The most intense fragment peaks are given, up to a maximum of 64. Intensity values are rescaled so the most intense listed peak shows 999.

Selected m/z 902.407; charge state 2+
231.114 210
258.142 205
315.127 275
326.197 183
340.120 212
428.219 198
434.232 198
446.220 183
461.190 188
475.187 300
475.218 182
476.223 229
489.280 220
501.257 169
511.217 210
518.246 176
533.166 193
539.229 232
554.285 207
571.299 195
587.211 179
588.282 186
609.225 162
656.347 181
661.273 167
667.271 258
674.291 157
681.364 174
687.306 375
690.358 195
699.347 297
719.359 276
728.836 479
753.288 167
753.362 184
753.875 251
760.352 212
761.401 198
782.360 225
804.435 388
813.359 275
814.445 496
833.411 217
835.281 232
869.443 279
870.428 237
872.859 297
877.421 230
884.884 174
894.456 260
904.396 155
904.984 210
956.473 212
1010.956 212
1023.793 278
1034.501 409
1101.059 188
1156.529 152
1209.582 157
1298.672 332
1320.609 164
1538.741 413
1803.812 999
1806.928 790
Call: HSDYLAPMIQYHVDD
Conf.: 0.90
Also possible: -
Modifications: none
Calculated mass: 1802.7934 Da
Matched intensity: 14%
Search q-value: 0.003
Protein match: Ciliary microtubule associated protein 1B (Cimap1b, A0A5F8MPV5)
Taxon: Mus musculus
Residues whose order the peaks leave open: H1-D3, Y4-A6, P7-Q10, Y11-H12, V13-D15
Matched peaks: 340.120 = b3; 687.306 = b6; 728.836 = b12++; 1156.529 = b10; 1803.812 = precursor

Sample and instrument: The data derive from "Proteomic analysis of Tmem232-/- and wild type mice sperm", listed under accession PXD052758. The origin of the sample is Mus musculus. Conditions of this sample: material: sperm from caudal epididymis; time: 8 weeks old; multiplexed genotypes: Tmem232 knockout and wild type. The protease used was trypsin. The mass spectrometer used for acquisition was timsTOF Pro. These are deconvoluted peaks, so an ion of higher charge, the precursor included, can appear at its 1+ m/z.